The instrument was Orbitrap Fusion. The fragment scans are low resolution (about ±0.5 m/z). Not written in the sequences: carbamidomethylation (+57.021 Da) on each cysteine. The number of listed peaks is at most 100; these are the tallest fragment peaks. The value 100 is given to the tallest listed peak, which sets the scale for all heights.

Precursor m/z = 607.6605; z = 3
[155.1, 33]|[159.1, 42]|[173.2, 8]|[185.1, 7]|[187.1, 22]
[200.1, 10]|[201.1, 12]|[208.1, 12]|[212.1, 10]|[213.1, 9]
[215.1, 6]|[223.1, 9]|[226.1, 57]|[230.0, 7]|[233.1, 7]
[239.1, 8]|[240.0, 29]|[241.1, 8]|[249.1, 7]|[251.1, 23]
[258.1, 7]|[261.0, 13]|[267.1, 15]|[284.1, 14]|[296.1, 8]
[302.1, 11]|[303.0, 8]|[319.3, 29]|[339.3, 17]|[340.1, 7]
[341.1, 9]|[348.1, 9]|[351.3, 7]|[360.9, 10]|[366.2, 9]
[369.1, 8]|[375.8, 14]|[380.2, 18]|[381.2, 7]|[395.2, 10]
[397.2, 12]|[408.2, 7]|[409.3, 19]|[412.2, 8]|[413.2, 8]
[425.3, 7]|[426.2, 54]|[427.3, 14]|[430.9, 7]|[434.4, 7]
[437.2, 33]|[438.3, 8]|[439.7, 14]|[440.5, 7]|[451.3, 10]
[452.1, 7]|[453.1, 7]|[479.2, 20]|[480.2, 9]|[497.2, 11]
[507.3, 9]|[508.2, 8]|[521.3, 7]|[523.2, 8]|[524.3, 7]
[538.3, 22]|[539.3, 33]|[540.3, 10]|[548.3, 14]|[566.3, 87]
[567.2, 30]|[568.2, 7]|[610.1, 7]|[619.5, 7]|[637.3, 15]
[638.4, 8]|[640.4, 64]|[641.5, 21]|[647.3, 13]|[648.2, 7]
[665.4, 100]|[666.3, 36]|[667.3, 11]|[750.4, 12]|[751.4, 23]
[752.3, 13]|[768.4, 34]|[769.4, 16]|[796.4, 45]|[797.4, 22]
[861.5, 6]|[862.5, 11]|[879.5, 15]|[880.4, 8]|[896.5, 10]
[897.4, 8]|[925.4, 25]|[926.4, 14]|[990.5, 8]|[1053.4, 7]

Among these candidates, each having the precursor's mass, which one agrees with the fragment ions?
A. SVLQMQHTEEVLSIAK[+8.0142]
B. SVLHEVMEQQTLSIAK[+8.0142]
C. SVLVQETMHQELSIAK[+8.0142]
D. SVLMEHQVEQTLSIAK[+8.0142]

Select B (SVLHEVMEQQTLSIAK[+8.0142]). Count the b and y ions that match: 13 for A, 16 for B, 9 for C and 13 for D.

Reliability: high
Explained peaks: 155.1 [y1+], 159.1 [a2+], 187.1 [b2+], 208.1 [y2-H2O+], 226.1 [y2+], 339.3 [y3+], 408.2 [y4-H2O+], 426.2 [y4+], 427.3 [y4+ isotope], 437.2 [b4+], 438.3 [b4+ isotope], 521.3 [y5-H2O+], 538.3 [a5+], 539.3 [y5+], 540.3 [y5+ isotope], 548.3 [b5-H2O+], 566.3 [b5+], 567.2 [b5+ isotope], 637.3 [a6+], 640.4 [y6+], 641.5 [y6+ isotope], 647.3 [b6-H2O+], 648.2 [b6-H2O+ isotope], 665.4 [b6+], 666.3 [b6+ isotope], 751.4 [y7-NH3+], 752.3 [y7-NH3+ isotope], 768.4 [y7+], 769.4 [y7+ isotope], 796.4 [b7+], 797.4 [b7+ isotope], 879.5 [y8-NH3+], 880.4 [y8-NH3+ isotope], 896.5 [y8+], 925.4 [b8+], 926.4 [b8+ isotope], 1053.4 [b9+]